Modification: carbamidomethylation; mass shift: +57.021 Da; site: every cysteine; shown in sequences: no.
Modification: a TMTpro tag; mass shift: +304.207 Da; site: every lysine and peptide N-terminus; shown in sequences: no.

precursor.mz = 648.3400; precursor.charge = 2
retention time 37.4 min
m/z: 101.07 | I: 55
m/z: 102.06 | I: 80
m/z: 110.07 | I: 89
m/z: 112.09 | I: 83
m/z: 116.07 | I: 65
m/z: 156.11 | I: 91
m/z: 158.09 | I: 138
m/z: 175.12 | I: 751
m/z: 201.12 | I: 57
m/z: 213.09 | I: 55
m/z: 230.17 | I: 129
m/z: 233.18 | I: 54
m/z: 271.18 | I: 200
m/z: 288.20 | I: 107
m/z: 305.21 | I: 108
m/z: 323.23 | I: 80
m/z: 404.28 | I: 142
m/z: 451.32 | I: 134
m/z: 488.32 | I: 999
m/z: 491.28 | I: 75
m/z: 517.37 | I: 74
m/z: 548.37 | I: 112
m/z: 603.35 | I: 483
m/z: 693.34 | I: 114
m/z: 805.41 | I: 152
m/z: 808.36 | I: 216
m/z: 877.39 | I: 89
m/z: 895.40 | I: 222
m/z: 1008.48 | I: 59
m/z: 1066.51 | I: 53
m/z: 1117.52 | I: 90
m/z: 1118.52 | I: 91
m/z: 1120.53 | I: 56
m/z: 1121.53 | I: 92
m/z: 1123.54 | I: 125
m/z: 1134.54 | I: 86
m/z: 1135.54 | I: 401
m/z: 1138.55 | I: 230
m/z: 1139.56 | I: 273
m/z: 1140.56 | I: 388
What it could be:
1. GESDDSILR [firm, 99%]
Mods: only the fixed ones | Chemical formula: C47[13C]7H91N13[15N]2O21 | Precursor mass error: -2.7 ppm | Cleavages seen: 6 of 8 | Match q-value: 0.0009 | Species: Homo sapiens | Observed mass: 1294.665 Da | Order not fixed by the main ion series: G1-E2, S3-D4
Peak annotations: 102.06: immonium E, 112.09: immonium R-NH3, 158.09: y1-NH3, 175.12: y1, 201.12: SI internal, 271.18: y2-NH3, 288.20: y2, 305.21: whole tag, 488.32: y4, 491.28: b2, 603.35: y5, 693.34: b4, 805.41: y7, 808.36: b5, 877.39: b6-H2O, 895.40: b6, 1008.48: b7

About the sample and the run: Organism(s): Homo sapiens. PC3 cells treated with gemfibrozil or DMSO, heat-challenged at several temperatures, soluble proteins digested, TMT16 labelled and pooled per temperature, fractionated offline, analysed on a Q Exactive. Sample conditions: strain: PC3; fraction: 18. The protein sample was treated with trypsin for digestion. Spectra were acquired by HCD fragmentation; the instrument was Q Exactive.